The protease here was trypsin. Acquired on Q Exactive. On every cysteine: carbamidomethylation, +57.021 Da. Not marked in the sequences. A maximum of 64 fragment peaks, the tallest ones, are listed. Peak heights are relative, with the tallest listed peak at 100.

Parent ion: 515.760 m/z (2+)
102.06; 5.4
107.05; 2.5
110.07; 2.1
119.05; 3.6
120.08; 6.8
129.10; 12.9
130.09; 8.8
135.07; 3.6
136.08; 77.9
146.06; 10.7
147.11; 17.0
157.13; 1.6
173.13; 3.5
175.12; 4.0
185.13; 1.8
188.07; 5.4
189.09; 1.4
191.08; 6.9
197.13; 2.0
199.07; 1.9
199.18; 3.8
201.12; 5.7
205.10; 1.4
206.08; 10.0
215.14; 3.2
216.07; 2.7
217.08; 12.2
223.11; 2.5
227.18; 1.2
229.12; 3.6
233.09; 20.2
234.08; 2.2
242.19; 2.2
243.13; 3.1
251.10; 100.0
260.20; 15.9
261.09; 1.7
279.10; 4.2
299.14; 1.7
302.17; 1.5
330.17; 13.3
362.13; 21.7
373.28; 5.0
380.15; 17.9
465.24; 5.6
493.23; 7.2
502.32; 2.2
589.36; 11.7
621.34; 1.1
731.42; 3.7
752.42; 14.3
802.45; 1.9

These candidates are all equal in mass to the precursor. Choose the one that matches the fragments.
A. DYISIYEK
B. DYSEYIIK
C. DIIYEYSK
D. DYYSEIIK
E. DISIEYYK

D = DYYSEIIK. The counts of b and y ions that match are 3 for A, 5 for B, 2 for C, 7 for D and 2 for E.

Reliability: high, 99%
Annotated peaks:
251.10  a2
136.08  Imm-Y
362.13  internal YSE-H2O
380.15  internal YSE
147.11  y1
260.20  y2
752.42  y6
330.17  internal SEI
129.10  y1-H2O
217.08  internal SE
589.36  y5
130.09  y1-NH3
493.23  internal YSEI
102.06  Imm-E
373.28  y3
279.10  b2
199.18  internal II-CO
215.14  internal EI-CO
243.13  internal EI
502.32  y4
242.19  y2-H2O
199.07  internal SE-H2O
261.09  b2-H2O
189.09  internal SE-CO
227.18  internal II